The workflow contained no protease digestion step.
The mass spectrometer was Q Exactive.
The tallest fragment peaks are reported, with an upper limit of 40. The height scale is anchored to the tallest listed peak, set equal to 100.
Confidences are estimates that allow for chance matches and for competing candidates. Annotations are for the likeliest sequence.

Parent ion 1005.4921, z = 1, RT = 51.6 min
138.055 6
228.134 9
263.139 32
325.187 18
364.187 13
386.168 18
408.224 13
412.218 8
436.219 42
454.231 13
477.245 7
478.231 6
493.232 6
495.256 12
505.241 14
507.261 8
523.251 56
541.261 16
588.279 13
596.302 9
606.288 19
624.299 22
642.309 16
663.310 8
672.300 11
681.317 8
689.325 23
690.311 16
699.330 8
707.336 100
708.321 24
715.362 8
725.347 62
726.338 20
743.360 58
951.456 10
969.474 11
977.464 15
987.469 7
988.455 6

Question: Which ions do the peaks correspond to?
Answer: 263.139 (y2); 364.187 (y3); 454.231 (b4); 541.261 (b5); 642.309 (b6); 743.360 (b7); 436.219 (b4-H2O); 523.251 (b5-H2O); 624.299 (b6-H2O); 725.347 (b7-H2O); 715.362 (a7); 987.469 (precursor-H2O); 988.455 (precursor-NH3); 228.134 (internal IN); 325.187 (internal PIN); 412.218 (internal PINS)

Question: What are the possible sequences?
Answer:
1) EPINSTTPF 0.99

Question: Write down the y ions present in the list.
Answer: y2 and y3.

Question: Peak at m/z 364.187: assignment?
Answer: You are looking at y3 at m/z 364.187, which corresponds to the last 3 residues (TPF), charge 1+.

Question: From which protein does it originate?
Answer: Protein ELYS (AHCTF1, Q8WYP5), residues 1070 to 1078.

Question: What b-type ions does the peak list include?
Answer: b4, b5, b6 and b7.